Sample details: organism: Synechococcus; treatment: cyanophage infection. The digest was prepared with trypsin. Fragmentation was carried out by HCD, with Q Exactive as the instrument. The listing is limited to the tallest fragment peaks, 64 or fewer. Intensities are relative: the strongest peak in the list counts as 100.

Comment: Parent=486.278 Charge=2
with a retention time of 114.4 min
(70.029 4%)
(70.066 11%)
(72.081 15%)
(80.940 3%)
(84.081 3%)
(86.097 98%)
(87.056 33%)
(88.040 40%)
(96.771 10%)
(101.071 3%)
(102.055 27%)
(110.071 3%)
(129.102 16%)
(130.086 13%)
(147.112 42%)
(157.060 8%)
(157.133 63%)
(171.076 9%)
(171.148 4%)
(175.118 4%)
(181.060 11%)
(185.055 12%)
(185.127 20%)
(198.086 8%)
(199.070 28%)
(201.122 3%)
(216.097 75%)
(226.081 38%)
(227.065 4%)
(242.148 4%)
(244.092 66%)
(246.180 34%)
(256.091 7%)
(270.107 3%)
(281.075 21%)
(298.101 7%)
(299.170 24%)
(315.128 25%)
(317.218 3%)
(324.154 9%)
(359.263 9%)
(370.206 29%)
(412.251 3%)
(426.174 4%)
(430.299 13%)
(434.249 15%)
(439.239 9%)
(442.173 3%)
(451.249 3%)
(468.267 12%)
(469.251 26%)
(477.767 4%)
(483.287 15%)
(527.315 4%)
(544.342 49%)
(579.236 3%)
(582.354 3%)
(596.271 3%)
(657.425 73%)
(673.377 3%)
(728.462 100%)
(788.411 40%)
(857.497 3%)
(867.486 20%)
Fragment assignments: 72.081 imm V | 84.081 imm K-NH3 | 86.097 imm L/I | 87.056 a1 | 102.055 imm E | 129.102 y1-H2O | 130.086 y1-NH3 | 147.112 y1 | 157.133 int(AL-CO) | 185.127 int(AL) | 216.097 a2 | 226.081 b2-H2O | 227.065 b2-NH3 | 244.092 b2 | 246.180 y2 | 298.101 b3-NH3 | 299.170 int(ALN) | 315.128 b3 | 359.263 y3 | 370.206 int(ALNA) | 412.251 int(LNAI) | 430.299 y4 | 477.767 parent-NH3(2+) | 527.315 y5-NH3 | 544.342 y5 | 657.425 y6 | 728.462 y7 | 857.497 y8
Shortlist:
1. NEALNAIVK: firm
Mods: none; Molecular formula: C42H74N12O14; Calculated monoisotopic mass: 970.5447 Da; Matched intensity: 71%; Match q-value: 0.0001; Measured neutral mass: 970.541 Da